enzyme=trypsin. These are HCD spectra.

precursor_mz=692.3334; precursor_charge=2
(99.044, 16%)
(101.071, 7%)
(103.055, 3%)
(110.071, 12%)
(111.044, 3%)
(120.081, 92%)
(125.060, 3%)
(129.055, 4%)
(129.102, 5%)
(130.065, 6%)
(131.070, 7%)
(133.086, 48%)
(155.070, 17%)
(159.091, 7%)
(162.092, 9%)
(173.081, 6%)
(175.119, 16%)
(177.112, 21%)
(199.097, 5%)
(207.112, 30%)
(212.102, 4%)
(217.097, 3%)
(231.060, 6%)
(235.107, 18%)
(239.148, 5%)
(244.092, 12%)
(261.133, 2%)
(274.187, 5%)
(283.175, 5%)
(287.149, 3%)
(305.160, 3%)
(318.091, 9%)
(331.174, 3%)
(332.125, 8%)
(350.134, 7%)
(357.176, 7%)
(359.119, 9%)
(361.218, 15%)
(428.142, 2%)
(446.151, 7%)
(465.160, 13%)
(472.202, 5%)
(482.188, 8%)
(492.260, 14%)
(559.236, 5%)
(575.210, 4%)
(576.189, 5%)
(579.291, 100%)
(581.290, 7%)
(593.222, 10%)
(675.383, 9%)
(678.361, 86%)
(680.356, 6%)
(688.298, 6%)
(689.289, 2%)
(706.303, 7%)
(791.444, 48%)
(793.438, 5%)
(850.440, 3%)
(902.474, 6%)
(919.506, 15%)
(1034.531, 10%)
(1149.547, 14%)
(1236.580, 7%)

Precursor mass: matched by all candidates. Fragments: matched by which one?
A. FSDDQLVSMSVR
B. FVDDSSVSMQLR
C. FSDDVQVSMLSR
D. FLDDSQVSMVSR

Option A. The number of matched b and y ions is 16 for A, 2 for B, 8 for C and 7 for D.

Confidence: 99%
Interpreted peaks:
101.071 → immonium Q
120.081 → immonium F
175.119 → y1+
207.112 → a2+
217.097 → b2-H2O+
231.060 → DD internal
235.107 → b2+
244.092 → DQ internal
274.187 → y2+
318.091 → SDD internal
331.174 → y6-NH3++
332.125 → b3-H2O+
350.134 → b3+
357.176 → DQL internal
359.119 → DDQ internal
361.218 → y3+
446.151 → SDDQ internal
465.160 → b4+
472.202 → DDQL internal
492.260 → y4+
575.210 → b5-H2O+
576.189 → b5-NH3+
579.291 → y5+
593.222 → b5+
678.361 → y6+
688.298 → b6-H2O+
706.303 → b6+
791.444 → y7+
902.474 → y8-NH3+
919.506 → y8+
1034.531 → y9+
1149.547 → y10+
1236.580 → y11+